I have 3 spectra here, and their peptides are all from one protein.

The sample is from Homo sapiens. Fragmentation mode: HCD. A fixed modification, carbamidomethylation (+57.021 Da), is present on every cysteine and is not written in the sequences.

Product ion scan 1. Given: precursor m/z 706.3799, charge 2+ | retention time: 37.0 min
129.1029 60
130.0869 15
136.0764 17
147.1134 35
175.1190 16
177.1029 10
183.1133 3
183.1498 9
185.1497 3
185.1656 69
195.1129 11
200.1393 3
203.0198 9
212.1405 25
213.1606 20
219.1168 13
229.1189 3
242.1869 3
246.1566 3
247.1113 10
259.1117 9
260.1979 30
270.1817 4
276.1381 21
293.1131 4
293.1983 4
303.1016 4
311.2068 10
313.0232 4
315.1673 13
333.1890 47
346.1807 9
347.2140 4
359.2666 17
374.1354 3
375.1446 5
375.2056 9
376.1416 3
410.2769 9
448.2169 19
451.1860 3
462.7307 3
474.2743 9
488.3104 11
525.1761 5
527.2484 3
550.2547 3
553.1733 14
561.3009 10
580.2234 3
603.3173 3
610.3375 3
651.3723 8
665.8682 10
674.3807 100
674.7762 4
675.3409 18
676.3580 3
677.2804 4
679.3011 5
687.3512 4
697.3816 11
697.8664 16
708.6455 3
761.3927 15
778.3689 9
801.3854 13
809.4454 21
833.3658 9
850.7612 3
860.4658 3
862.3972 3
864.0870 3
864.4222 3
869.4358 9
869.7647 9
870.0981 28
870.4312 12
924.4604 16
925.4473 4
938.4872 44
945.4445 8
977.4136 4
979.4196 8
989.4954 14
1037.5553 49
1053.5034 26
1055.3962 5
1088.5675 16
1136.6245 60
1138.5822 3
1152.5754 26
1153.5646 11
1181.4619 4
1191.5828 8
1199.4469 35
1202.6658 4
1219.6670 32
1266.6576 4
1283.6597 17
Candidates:
#1 KM(+15.99)VVESAYEVIK	very high
Ion assignments: {"y1-H2O+": 129.10, "y1-NH3+": 130.09, "imm. Y": 136.08, "y1+": 147.11, "b2-CH4SO+": 212.14, "y2-H2O+": 242.19, "b2-NH3+": 259.11, "y2+": 260.20, "b2+": 276.14, "b3-CH4SO+": 311.21, "int. M(+15.99)VV": 346.18, "a3+": 347.21, "y3+": 359.27, "b3+": 375.21, "b4-CH4SO+": 410.28, "int. ESAY": 451.19, "b8++": 462.73, "b4+": 474.27, "y4+": 488.31, "b9++": 527.25, "b5+": 603.32, "y5+": 651.37, "precursor-CH4SO++": 674.38, "precursor-H2O++": 697.38, "precursor-NH3++": 697.87, "b7+": 761.39, "y7+": 809.45, "b8+": 924.46, "y8+": 938.49, "b9-CH4SO+": 989.50, "y9+": 1037.56, "b9+": 1053.50, "b10-CH4SO+": 1088.57, "y10+": 1136.62, "b10+": 1152.58, "y11-CH4SO+": 1219.67, "y11+": 1283.66}

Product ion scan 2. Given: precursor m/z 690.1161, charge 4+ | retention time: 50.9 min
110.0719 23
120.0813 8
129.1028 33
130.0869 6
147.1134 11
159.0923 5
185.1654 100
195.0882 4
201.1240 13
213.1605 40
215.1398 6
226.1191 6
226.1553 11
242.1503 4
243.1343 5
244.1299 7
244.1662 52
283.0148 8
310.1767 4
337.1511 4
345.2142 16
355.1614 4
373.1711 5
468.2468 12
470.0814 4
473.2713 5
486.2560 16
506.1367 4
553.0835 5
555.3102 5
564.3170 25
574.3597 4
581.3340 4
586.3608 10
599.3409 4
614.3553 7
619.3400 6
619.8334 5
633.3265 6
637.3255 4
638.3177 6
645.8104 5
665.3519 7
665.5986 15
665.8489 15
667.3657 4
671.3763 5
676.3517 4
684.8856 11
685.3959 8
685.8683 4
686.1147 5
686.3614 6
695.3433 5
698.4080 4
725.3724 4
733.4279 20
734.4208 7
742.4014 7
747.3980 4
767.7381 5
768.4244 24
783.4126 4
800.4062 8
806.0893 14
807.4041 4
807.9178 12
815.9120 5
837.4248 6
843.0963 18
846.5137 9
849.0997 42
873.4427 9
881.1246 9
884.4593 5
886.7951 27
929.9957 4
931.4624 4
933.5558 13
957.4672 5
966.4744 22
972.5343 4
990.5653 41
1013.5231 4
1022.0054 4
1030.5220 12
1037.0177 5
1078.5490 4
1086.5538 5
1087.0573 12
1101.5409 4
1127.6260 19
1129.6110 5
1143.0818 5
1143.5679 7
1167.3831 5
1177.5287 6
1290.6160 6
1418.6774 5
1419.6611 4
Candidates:
#1 VLEDKLKGEMMDLQHGSLFLQTPK	very high
Ion assignments: {"imm. H": 110.07, "imm. F": 120.08, "y1-H2O+": 129.10, "y1-NH3+": 130.09, "y1+": 147.11, "a2+": 185.17, "int. HG": 195.09, "int. SL": 201.12, "b2+": 213.16, "int. LE-CO": 215.14, "y2-H2O+": 226.16, "int. LQ": 242.15, "int. LE": 243.13, "int. DK": 244.13, "y2+": 244.17, "y3+": 345.21, "int. EDK-H2O": 355.16, "int. EDK": 373.17, "y4+": 473.27, "int. LEDK": 486.26, "y10-H2O++": 555.31, "y10++": 564.32, "y5+": 586.36, "y11-H2O++": 619.34, "y11-NH3++": 619.83, "y23++++": 665.35, "y23++++ isotope": 665.60, "y23++++ 2nd isotope": 665.85, "y12++": 684.89, "precursor-NH3++++": 685.87, "precursor-NH3++++ isotope": 686.11, "precursor-NH3++++ 2nd isotope": 686.36, "b12++": 695.34, "b6+": 698.41, "y6+": 733.43, "y13++": 742.40, "y20+++": 767.74, "y21+++": 806.09, "b14-NH3++": 807.40, "y14++": 807.92, "b14++": 815.91, "y7+": 846.51, "y22+++": 849.10, "y15++": 873.44, "y23+++": 886.80, "y8+": 933.56, "y17-H2O++": 957.47, "y17++": 966.47, "y9+": 990.57, "y18-NH3++": 1022.01, "y18++": 1030.52, "y19-NH3++": 1078.55, "b19++": 1086.55, "y19++": 1087.06, "y10+": 1127.63, "b20++": 1143.08}

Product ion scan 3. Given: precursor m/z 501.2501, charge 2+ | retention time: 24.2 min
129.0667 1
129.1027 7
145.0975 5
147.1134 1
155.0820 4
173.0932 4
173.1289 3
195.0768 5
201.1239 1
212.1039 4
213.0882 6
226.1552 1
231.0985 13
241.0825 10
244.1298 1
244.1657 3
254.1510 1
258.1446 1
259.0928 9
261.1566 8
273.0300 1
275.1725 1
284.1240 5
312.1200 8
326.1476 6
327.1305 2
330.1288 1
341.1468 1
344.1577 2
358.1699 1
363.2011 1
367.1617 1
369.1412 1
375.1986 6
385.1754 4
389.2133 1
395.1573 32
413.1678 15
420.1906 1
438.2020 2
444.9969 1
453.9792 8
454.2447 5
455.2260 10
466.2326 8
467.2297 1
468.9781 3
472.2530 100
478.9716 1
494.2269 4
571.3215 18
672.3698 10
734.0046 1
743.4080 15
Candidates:
#1 EEATVPNNK	very high
Ion assignments: {"y1-H2O+": 129.10, "int. AT-CO": 145.10, "y1+": 147.11, "int. AT-H2O": 155.08, "int. AT": 173.09, "int. TV-CO": 173.13, "int. TV": 201.12, "int. PN": 212.10, "a2+": 231.10, "b2-H2O+": 241.08, "y2-NH3+": 244.13, "b2+": 259.09, "y2+": 261.16, "b3-H2O+": 312.12, "int. PNN": 326.15, "b3+": 330.13, "y3-NH3+": 358.17, "y7-H2O++": 363.20, "y3+": 375.20, "b4-H2O+": 413.17, "y4-H2O+": 454.24, "y4-NH3+": 455.23, "y4+": 472.25, "y5+": 571.32, "y6+": 672.37, "y7+": 743.41}

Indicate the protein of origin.
L-lactate dehydrogenase B chain (LDHB, P07195).

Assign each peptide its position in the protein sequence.
EEATVPNNK (15-23), VLEDKLKGEMMDLQHGSLFLQTPK (54-77), KMVVESAYEVIK (233-244).

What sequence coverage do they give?
Of 334 residues, they cover 45 (13%).